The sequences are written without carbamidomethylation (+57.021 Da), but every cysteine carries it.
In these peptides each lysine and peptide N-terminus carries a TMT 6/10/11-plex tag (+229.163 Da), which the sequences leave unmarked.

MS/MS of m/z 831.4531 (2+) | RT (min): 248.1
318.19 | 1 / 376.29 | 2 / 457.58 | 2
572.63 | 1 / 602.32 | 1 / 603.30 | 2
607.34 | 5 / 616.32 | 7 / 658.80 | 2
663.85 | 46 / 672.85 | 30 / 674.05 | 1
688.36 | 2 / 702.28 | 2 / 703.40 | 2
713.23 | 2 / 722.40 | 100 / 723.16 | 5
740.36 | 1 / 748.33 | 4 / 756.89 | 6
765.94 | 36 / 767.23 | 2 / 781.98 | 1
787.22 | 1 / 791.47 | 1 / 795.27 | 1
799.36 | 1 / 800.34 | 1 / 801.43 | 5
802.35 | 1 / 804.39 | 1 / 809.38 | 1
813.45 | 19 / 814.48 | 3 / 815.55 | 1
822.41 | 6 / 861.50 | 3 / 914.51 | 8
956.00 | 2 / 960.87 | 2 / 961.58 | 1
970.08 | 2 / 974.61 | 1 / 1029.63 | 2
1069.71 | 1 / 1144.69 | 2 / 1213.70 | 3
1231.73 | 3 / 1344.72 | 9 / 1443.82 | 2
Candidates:
1. ETDLLLDDSLVSL	90%
Elemental formula: C70[13C]4H125N14[15N]O27
Calculated mass: 1660.8974 Da
Share of listed intensity explained: 13%
Bond coverage: 5 of 12
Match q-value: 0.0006
Protein's organism: Rattus norvegicus
Precursor neutral mass: 1660.892 Da
Stretches of unproven order: E1-L5, D8-S9, V11-L13
Fragment assignments: b10 (1344.72) | b6 (914.51) | precursor-H2O++ (822.41) | b5 (801.43) | y7 (748.33) | b9-H2O (1213.70) | b9 (1231.73) | y8 (861.50) | b7 (1029.63) | b5 isotope (802.35)

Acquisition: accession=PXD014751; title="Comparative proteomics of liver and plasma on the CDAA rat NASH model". Organism: Rattus norvegicus. Sample conditions: strain: Han Wistar (RjHan:WI); time: 12 weeks on diet; diet: CDAA and CSAA animals mixed in one TMT plex. Digestion: trypsin. The mass spectrometer used was Orbitrap Fusion Lumos, with CID as the fragmentation method. The fragment scans are low resolution (about ±0.5 m/z).